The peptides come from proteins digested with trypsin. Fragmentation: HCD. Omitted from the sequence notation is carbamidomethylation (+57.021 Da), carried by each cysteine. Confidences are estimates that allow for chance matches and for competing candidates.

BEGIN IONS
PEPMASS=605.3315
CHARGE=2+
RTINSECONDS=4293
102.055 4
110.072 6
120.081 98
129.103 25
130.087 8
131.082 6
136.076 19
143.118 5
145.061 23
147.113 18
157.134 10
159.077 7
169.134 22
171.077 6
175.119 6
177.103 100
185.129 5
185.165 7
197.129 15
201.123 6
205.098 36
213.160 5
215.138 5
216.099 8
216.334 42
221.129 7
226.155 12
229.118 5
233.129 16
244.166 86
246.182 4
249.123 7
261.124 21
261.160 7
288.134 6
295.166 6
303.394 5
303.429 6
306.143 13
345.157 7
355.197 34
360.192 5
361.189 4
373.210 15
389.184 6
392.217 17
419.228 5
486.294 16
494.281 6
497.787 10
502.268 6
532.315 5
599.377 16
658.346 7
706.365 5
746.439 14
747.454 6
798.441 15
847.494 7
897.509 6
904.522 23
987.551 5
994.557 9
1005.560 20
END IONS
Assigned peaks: imm F 120.08, y1-H2O 129.10, b2 145.06, imm Y 136.08, y1 147.11, y6 798.44, y8++ 497.79, y8 994.56, y1-NH3 130.09, b3 216.10, y7 897.51, PVY internal 360.19, imm E 102.06, y2 246.18
Candidates, best first:
* SGAPVYLFEVK - confident, 99%
Chemical formula: C58H88N12O16
Explained intensity: 26%
Cleavages seen: 6 of 10